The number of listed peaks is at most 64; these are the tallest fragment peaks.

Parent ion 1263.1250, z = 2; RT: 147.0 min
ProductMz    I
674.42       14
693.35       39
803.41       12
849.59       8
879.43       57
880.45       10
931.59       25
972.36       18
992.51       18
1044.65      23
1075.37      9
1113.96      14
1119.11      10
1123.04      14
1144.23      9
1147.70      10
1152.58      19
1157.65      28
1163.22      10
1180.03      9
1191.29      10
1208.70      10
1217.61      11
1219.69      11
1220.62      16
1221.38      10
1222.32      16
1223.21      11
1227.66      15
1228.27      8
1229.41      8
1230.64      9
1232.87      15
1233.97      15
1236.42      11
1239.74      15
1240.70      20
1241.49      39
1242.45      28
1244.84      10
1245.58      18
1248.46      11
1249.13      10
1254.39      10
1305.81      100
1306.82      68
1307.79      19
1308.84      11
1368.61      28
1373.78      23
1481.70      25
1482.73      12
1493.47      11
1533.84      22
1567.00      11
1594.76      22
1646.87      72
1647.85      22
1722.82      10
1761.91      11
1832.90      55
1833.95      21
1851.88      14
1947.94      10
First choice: [TMTpro]-SGEDADLC[Carbamidomethyl]SELLQESLDALR (99%)
Chemical formula: C98[13C]7H174N26[15N]2O41S | Calculated monoisotopic mass: 2524.2288 Da | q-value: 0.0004 | Protein: E3 ubiquitin-protein ligase HERC2 (HERC2, O95714) | Residues: 214-233 | Organism: Homo sapiens | Precursor neutral mass: 2524.235 Da
Fragment annotation:
  1646.87 y14
  879.43 b6
  1832.90 y16
  693.35 b4
  1157.65 y10
  1368.61 b10
  1481.70 b11
  931.59 y8
  1044.65 y9
  1373.78 y12
  1594.76 b12
  1533.84 y13
  1647.85 y14 isotope
  1833.95 y16 isotope
  1152.58 b8
  992.51 b7
  674.42 y6
  1851.88 b14
  803.41 y7
  1482.73 b11 isotope
  1761.91 y15
  1722.82 b13
  1947.94 y17
  880.45 b6 isotope
  1254.39 prec-H2O++

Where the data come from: Sample from Homo sapiens. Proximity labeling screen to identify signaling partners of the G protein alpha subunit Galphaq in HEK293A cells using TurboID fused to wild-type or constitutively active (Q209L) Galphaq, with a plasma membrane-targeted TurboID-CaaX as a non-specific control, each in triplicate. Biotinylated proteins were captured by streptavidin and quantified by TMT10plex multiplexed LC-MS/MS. Sample details: strain: HEK293A; material: cells; extract: streptavidin pulldown of biotinylated proteins; multiplexed conditions: Galphaq(Q209L)-TurboID, Galphaq(wild type)-TurboID, TurboID-CaaX control. Protease: trypsin. Instrument and fragmentation method: Orbitrap Fusion, CID. Fragment m/z values are accurate only to about 0.5.